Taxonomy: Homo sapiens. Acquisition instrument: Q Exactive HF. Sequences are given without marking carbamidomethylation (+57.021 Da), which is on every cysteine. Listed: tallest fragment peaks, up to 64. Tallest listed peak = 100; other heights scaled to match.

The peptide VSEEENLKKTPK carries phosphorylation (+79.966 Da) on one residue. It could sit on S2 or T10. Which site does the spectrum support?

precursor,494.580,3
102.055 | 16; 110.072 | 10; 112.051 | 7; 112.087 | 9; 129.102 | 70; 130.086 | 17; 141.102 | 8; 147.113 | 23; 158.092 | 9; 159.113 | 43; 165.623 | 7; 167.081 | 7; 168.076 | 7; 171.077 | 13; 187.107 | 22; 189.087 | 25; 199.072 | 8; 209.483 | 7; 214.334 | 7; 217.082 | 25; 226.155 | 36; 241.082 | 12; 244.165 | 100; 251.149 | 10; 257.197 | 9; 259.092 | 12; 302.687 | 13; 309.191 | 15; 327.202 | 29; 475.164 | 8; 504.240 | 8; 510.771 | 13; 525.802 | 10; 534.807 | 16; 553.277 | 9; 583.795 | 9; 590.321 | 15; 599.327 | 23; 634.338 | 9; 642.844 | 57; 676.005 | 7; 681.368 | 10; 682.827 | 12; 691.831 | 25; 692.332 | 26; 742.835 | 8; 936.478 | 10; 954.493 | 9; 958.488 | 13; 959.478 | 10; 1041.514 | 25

There is a fit between b2 at 187.107, y4 at 553.277 and y5 at 681.368 and T10, and none between b2 at 187.107, y4 at 553.277 and y5 at 681.368 and S2. It is on T10, making the peptide VSEEENLKKT[Phospho]PK.

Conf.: near certain
Fragment annotation:
ion	m/z
y1	147.113
y2	244.165
y4	553.277
y5	681.368
y9(2+)	583.795
y11(2+)	691.831
b2	187.107
y1-H2O	129.102
y1-NH3	130.086
y2-H2O	226.155
y3-H3PO4	327.202
y9-H3PO4(2+)	534.807
y10-H3PO4(2+)	599.327
y11-H3PO4(2+)	642.844
y11-H2O(2+)	682.827
a2	159.113
SE-CO internal	189.087
SE-H2O internal	199.072
SE internal	217.082
EE-H2O internal	241.082
KK internal	257.197
EE internal	259.092
SEEE internal	475.164
immonium E	102.055
y11(2+)+i	692.332